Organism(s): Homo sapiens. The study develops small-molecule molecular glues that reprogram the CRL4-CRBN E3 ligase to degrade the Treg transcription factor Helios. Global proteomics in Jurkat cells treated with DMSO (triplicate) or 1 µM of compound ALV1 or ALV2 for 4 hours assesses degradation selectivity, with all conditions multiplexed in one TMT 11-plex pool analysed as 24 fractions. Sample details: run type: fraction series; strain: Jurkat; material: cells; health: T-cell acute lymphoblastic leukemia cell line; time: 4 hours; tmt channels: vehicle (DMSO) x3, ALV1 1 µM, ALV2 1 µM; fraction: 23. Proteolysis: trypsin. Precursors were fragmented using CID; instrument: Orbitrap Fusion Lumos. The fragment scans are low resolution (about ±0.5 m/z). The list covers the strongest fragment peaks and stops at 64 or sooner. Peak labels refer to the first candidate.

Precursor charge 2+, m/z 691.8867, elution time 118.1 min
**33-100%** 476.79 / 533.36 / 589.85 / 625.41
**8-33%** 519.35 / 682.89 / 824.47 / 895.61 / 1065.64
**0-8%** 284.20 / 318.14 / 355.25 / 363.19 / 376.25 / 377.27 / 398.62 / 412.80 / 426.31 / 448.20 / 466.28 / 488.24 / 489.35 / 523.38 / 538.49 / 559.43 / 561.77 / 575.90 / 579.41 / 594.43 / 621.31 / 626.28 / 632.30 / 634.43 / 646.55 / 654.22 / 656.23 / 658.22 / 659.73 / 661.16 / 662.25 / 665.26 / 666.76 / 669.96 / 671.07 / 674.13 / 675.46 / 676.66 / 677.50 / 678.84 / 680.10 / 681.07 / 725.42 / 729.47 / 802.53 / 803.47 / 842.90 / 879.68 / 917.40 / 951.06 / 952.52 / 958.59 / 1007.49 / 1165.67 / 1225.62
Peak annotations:
318.14	y_3
488.24	y_5
559.43	y_6
917.40	y_10
466.28	b_2
654.22	b_4
725.42	b_5
824.47	b_6
895.61	b_7
952.52	b_8
476.79	b_8^2
1065.64	b_9
533.36	b_9^2
589.85	b_10^2
625.41	b_11^2
448.20	b_2-H2O
682.89	p-H2O^2
Best match: (+229.16)-HVGMAVAGLLAD, 99%
Mods: a TMT 6/10/11-plex tag on the N-terminus; Monoisotopic mass: 1381.7591 Da; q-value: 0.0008; Species: Homo sapiens